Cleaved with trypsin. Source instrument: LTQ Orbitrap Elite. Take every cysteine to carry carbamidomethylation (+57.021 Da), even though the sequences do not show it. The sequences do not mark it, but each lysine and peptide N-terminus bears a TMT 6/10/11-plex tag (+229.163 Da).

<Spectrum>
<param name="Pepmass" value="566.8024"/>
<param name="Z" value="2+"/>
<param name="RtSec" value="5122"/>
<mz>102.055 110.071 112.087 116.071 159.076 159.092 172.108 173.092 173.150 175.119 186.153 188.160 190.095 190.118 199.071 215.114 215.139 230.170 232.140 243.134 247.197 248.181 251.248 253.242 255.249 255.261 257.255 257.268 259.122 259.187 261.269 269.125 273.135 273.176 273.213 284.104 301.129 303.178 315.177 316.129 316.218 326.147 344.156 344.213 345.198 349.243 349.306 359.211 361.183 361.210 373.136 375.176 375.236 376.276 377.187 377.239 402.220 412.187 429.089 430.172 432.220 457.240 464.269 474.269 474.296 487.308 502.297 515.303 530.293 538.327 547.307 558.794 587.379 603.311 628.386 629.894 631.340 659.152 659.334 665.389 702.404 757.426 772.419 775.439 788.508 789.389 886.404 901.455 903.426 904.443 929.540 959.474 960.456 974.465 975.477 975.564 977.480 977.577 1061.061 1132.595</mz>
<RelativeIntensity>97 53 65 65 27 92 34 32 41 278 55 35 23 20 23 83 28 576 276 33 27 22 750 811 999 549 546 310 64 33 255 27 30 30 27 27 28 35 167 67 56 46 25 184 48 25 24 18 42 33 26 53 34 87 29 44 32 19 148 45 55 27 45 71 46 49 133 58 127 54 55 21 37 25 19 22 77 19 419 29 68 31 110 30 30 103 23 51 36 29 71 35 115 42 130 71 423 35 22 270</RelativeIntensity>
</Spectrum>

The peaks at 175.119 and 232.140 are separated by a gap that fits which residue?
The interval measures 57.021 and matches glycine (G), residue mass 57.021.

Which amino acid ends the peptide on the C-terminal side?
R, arginine.

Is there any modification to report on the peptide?
No, there is none to report.

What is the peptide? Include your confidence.
NWELEGR
Match confidence: firm
Close rivals: n/a

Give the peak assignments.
{"imm E": 102.055, "imm R-NH3": 112.087, "imm W": 159.092, "y1": 175.119, "y2-NH3": 215.114, "whole tag": 230.170, "y2": 232.140, "a1": 316.218, "y3-NH3": 344.156, "b1": 344.213, "y3": 361.183, "y4-NH3": 457.240, "y4": 474.269, "a2": 502.297, "b2": 530.293, "y5": 603.311, "a3": 631.340, "b3": 659.334, "b4": 772.419, "y6": 789.389, "b5": 901.455, "parent": 1132.595}